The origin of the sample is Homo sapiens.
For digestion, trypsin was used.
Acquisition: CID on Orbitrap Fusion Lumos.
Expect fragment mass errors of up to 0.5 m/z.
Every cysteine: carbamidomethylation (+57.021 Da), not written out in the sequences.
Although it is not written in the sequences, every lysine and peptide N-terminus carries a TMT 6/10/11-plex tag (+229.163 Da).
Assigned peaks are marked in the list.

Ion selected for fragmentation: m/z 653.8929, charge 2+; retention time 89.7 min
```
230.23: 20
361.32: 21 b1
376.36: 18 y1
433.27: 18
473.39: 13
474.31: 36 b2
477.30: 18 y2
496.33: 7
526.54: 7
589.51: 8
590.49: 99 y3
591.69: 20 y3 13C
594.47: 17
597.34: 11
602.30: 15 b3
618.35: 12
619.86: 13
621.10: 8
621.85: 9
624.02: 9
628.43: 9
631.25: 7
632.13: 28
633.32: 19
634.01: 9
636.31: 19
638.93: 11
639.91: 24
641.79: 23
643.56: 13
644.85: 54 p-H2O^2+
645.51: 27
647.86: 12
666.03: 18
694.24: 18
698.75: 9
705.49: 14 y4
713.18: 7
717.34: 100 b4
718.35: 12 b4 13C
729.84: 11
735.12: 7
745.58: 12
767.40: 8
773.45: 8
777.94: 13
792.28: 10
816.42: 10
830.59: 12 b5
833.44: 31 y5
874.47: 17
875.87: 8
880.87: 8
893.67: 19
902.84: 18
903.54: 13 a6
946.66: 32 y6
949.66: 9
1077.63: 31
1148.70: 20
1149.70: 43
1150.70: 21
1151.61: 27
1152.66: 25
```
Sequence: MIQDLTK (confidence 99%)
Mods: only the fixed ones
Chemical formula: C52[13C]8H105N11[15N]2O16S
Explained intensity: 40%
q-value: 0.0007
Organism: Homo sapiens
Measured neutral mass: 1305.771 Da
Residues the ladder does not order: none